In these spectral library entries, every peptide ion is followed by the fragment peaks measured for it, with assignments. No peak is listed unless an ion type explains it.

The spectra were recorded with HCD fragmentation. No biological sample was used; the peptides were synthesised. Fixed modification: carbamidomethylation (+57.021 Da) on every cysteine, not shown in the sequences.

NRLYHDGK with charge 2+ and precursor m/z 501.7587
• 129.102 [191] y1-H2O
• 130.086 [26] y1-NH3
• 136.075 [81] imm. Y
• 147.112 [72] y1
• 186.124 [74] y2-H2O
• 204.134 [570] y2
• 253.091 [38] HD internal
• 254.125 [33] b2-NH3
• 271.151 [29] b2
• 301.149 [27] y3-H2O
• 319.160 [200] y3
• 342.681 [41] b5++
• 384.232 [31] b3
• 400.196 [250] b6++
• 428.706 [201] b7++
• 456.218 [88] y4
• 492.754 [999] precursor-H2O++
• 519.304 [28] a4
• 547.299 [121] b4
• 619.285 [26] y5
• 656.362 [45] a5
• 684.356 [201] b5
• 732.368 [37] y6
• 782.356 [43] b6-NH3
• 799.383 [647] b6
Conf.: 0.99

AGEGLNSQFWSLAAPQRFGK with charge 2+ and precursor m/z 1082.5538
• 507.306 [57] y4
• 732.415 [999] y6
• 757.351 [54] b8
• 803.452 [366] y7
• 868.951 [119] y15++
• 874.488 [340] y8
• 904.410 [55] b9
• 953.998 [212] y17++
• 972.469 [54] b18-NH3++
• 987.580 [72] y9
• 1009.994 [98] y18-NH3++
• 1018.528 [167] y18++
• 1073.552 [269] precursor-H2O++
• 1074.045 [778] precursor-NH3++
• 1090.493 [83] b10
• 1260.684 [190] y11
• 1344.629 [73] b13-NH3
• 1361.653 [90] b13
• 1407.756 [158] y12
• 1432.681 [188] b14
• 1622.852 [103] y14
• 1736.891 [58] y15
Conf.: 0.99

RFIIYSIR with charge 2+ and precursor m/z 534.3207
• 112.087 [127] imm. R-NH3
• 120.080 [80] imm. F
• 136.076 [209] imm. Y
• 157.108 [172] y1-H2O
• 158.092 [155] y1-NH3
• 173.128 [84] SI-CO internal
• 175.119 [791] y1
• 201.123 [88] SI internal
• 249.159 [198] IY-CO internal
• 261.159 [45] FI internal
• 271.176 [122] y2-NH3
• 277.154 [384] IY internal
• 287.149 [104] b2-NH3
• 288.203 [86] y2
• 358.210 [134] y3-NH3
• 375.238 [61] y3
• 389.264 [50] a3
• 400.234 [44] b3-NH3
• 417.259 [72] b3
• 502.348 [83] a4
• 513.318 [91] b4-NH3
• 521.267 [57] y4-NH3
• 525.808 [999] precursor-NH3++
• 530.344 [251] b4
• 538.296 [130] y4
• 651.383 [211] y5
• 665.412 [95] a5
• 676.379 [61] b5-NH3
• 693.408 [186] b5
• 762.430 [133] b6-H2O
• 763.415 [143] b6-NH3
• 764.465 [287] y6
• 780.438 [343] b6
• 865.529 [285] a7
• 893.529 [99] b7
• 911.533 [435] y7
Conf.: 0.99

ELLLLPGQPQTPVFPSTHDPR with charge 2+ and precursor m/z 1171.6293
• 175.119 [26] y1
• 227.175 [31] LL internal
• 243.134 [52] b2
• 272.172 [999] y2
• 283.140 [66] PGQ internal
• 338.207 [41] b3-H2O
• 340.260 [41] LLL internal
• 356.218 [278] b3
• 387.198 [24] y3
• 396.225 [21] LPGQ internal
• 441.307 [85] a4
• 451.291 [84] b4-H2O
• 469.302 [560] b4
• 524.259 [25] y4
• 554.391 [126] a5
• 564.375 [39] b5-H2O
• 582.387 [331] b5
• 609.300 [53] PGQPQT internal
• 739.876 [55] y13++
• 809.389 [263] y7
• 836.521 [35] a8
• 864.521 [187] b8
• 872.426 [54] y16-NH3++
• 880.940 [825] y16++
• 937.482 [202] y17++
• 956.459 [89] y8
• 994.025 [58] y18++
• 1050.562 [20] y19++
• 1051.070 [46] y19++ M+1
• 1152.580 [181] y10
• 1162.629 [337] precursor-H2O++
• 1163.130 [548] precursor-H2O++ M+1
• 1190.678 [49] b11
• 1253.637 [64] y11
• 1478.740 [397] y13
• 1533.870 [31] b14
• 1663.822 [38] y15
• 1760.871 [482] y16
Conf.: 0.99